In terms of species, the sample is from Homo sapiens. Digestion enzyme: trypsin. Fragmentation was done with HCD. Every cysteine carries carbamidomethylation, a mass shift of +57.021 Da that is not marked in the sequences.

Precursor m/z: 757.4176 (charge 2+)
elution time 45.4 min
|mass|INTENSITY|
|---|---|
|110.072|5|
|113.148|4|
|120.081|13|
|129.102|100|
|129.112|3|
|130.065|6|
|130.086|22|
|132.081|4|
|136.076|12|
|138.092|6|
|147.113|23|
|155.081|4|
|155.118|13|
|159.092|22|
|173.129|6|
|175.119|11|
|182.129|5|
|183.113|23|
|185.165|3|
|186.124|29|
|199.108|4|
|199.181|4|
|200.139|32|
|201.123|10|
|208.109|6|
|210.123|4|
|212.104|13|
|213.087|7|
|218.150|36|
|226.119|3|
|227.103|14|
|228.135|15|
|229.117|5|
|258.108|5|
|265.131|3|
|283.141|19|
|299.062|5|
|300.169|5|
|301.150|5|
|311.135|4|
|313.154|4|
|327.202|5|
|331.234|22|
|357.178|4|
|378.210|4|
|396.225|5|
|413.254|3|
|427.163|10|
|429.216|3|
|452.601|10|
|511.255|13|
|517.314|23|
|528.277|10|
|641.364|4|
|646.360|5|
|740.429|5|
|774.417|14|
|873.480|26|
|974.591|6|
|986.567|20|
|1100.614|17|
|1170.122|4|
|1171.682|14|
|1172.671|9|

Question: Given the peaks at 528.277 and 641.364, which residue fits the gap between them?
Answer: The gap is 113.087, which matches leucine or isoleucine (L/I), residue mass 113.084.

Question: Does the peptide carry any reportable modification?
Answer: None to report.

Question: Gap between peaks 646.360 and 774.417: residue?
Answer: Gap of 128.057 observed, consistent with residue mass 128.059 for glutamine (Q).

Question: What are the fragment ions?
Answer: [(147.113, "y1 +K"), (218.150, "y2 +A"), (331.234, "y3 +L"), (517.314, "y4 +W"), (646.360, "y5 +E"), (774.417, "y6 +Q"), (873.480, "y7 +V"), (986.567, "y8 +L"), (1100.614, "y9 +N"), (229.117, "b2 +LD"), (528.277, "b5 +GKN"), (641.364, "b6 +L"), (740.429, "b7 +V"), (129.102, "y1-H2O"), (130.086, "y1-NH3"), (200.139, "y2-H2O"), (396.225, "b4-H2O"), (511.255, "b5-NH3"), (201.123, "a2"), (300.169, "int(GKN)"), (301.150, "int(DGK)"), (327.202, "int(NLV)"), (357.178, "int(VQE)"), (413.254, "int(GKNL)"), (429.216, "int(EWL)"), (159.092, "imm W")]

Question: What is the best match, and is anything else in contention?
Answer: LDGKNLVQEWLAK
ID confidence: 90%

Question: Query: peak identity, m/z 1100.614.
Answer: m/z 1100.614 is due to y9, that is, the last 9 residues (NLVQEWLAK), charge 1+.

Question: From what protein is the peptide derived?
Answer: Alkaline phosphatase, placental type (ALPP, P05187), residues 250 to 262; it is shared, with other genes numbering 2.

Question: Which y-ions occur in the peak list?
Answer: y1, y2, y3, y4, y5, y6, y7, y8 and y9.

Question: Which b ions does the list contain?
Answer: b2, b5, b6 and b7.